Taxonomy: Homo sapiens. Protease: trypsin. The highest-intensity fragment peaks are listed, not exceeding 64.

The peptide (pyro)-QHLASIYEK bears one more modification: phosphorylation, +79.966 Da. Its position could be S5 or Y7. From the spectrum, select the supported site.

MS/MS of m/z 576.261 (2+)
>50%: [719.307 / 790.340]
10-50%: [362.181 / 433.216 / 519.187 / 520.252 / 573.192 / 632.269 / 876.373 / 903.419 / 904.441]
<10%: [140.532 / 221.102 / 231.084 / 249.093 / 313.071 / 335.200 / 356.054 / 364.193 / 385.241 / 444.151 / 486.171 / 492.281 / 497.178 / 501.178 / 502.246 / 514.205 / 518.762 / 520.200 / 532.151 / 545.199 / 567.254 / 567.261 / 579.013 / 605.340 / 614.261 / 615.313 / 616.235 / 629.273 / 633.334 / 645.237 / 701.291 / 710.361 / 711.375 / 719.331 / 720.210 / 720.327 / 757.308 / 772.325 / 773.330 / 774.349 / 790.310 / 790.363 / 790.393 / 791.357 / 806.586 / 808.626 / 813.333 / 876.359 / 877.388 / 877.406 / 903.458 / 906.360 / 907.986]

The site of modification is Y7; the peptide is (pyro)-QHLASIY(ph)EK. y3 at 519.187, b5 at 520.252 and y4 at 632.269 will fit Y7 but will not fit S5.

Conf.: 0.99
Explained peaks: 519.19 -> y3; 632.27 -> y4; 719.31 -> y5; 790.34 -> y6; 903.42 -> y7; 362.18 -> b3; 433.22 -> b4; 520.25 -> b5; 633.33 -> b6; 876.36 -> b7; 501.18 -> y3-H2O; 614.26 -> y4-H2O; 701.29 -> y5-H2O; 772.33 -> y6-H2O; 231.08 -> b2-H2O; 502.25 -> b5-H2O; 615.31 -> b6-H2O; 221.10 -> a2; 605.34 -> a6; 567.25 -> p-H2O²⁺; 385.24 -> internal-LASI; 444.15 -> internal-SIY(ph); 573.19 -> internal-SIY(ph)E